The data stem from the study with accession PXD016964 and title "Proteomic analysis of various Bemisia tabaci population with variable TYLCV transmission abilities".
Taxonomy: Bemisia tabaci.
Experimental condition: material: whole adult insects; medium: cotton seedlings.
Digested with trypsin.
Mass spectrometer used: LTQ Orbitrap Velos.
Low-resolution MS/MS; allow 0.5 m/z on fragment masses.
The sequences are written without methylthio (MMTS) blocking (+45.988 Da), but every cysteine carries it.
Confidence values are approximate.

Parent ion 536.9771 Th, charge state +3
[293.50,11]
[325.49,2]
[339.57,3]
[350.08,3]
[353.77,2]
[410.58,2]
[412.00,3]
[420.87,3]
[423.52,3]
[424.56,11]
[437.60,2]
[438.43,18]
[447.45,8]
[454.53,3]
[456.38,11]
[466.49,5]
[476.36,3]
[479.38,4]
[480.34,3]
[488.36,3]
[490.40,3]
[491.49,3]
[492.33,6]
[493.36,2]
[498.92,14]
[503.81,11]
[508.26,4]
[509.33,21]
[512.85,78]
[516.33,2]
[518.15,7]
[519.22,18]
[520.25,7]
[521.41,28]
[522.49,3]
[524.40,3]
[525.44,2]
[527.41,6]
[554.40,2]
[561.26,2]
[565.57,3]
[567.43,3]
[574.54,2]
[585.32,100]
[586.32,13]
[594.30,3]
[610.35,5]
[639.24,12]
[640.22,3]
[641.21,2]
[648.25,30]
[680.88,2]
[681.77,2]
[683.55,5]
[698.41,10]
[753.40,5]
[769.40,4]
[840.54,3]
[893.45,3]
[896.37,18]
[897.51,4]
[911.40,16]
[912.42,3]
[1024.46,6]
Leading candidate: KPIWDLSALPPFPK 99%
Mods: none; Chemical formula: C80H121N17O18; Error: +1.2 ppm; Backbone bonds with an ion: 5 of 13; Precursor neutral mass: 1607.909 Da; Stretches of unproven order: K1-L6, P11-K14
Matched peaks: 585.32 y5 | 512.85 b9^2+ | 911.40 b8 | 586.32 y5 M+1 | 503.81 b9-H2O^2+ | 293.50 y5^2+ | 456.38 b8^2+ | 698.41 y6 | 447.45 b8-H2O^2+ | 1024.46 b9 | 753.40 b6 | 769.40 y7 | 508.26 b4-NH3 | 488.36 y4 | 912.42 b8 M+1 | 840.54 b7 | 561.26 b10^2+